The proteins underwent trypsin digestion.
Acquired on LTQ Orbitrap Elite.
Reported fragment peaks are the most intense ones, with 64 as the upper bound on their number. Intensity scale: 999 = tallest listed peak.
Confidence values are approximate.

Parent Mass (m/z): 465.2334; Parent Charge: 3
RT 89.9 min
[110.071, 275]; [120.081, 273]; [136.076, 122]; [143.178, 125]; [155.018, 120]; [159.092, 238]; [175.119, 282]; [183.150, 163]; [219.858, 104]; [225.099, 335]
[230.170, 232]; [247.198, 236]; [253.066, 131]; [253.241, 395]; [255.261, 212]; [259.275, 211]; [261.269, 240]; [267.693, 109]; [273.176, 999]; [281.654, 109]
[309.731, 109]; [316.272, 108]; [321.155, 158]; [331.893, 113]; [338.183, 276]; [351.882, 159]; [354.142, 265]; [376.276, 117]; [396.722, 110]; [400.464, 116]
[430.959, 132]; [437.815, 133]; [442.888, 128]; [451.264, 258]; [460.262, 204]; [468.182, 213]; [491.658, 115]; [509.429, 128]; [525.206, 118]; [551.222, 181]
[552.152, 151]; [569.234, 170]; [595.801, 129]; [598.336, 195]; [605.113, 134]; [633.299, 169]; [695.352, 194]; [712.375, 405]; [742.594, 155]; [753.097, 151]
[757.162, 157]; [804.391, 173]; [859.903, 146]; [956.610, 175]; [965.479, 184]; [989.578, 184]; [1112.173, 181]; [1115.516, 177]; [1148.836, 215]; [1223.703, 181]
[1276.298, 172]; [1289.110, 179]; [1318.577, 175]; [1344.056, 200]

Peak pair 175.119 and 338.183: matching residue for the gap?
The difference is 163.064, which corresponds to tyrosine (Y), residue mass 163.063.

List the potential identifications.
SHENTLNFLYR
Confidence: very strong

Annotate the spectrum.
- y1 +R, 175.119
- y2 +Y, 338.183
- y3 +L, 451.264
- y4 +F, 598.336
- y5 +N, 712.375
- b2 +SH, 225.099
- b3 +E, 354.142
- b4 +N, 468.182
- b5 +T, 569.234
- y2-NH3, 321.155
- y5-NH3, 695.352
- b5-H2O, 551.222
- Imm-H, 110.071
- Imm-F, 120.081
- Imm-Y, 136.076

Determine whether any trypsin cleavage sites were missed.
None were missed.

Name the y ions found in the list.
y1, y2, y3, y4 and y5.

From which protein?
EF-hand domain-containing protein (MGAL_10B070001, A0A8B6H0P3), residues 86 to 96 (not unique: other genes encoding it, 1).